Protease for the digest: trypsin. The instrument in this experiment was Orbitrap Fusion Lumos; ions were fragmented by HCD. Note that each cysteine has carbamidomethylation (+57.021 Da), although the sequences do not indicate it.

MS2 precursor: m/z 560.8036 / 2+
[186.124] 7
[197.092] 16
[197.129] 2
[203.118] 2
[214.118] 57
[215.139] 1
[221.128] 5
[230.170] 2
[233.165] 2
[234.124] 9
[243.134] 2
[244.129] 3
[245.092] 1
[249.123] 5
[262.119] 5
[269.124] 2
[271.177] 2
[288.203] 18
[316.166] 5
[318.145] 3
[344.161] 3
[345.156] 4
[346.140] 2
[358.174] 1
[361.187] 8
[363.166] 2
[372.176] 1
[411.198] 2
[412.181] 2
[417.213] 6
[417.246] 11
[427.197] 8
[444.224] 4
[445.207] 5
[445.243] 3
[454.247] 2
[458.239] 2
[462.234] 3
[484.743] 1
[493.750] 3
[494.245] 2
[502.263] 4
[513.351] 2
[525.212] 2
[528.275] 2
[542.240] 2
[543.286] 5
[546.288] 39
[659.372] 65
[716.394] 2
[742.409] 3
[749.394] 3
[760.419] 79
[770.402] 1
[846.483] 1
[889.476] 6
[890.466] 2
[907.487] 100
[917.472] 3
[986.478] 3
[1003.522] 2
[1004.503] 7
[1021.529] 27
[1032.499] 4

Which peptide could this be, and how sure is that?
VNFTIEEIR (99%)

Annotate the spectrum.
mz,ion
907.487,y7
760.419,y6
659.372,y5
214.118,b2
546.288,y4
1021.529,y8
288.203,y2
197.092,b2-NH3
417.246,y3
234.124,internal-NF-CO
361.187,b3
186.124,a2
1004.503,y8-NH3
889.476,y7-H2O
445.207,b4-NH3
262.119,internal-NF
249.123,internal-FT
221.128,internal-FT-CO
345.156,internal-NFT-H2O
502.263,y8-H2O++
444.224,b4-H2O
445.243,y7-H2O++
742.409,y6-H2O
344.161,b3-NH3
462.234,b4
271.177,y2-NH3
890.466,y7-NH3
1003.522,y8-H2O
363.166,internal-NFT
454.247,y7++
528.275,y4-H2O
197.129,internal-TI-H2O
243.134,internal-IE
215.139,internal-TI
372.176,internal-IEE

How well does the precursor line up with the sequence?
m/z calculated: 560.8035. Resulting error: +0.2 ppm.

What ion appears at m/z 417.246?
Identity of m/z 417.246: y3 - the last 3 residues (EIR), charge 1+.

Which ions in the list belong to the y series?
y2, y3, y4, y5, y6, y7 and y8.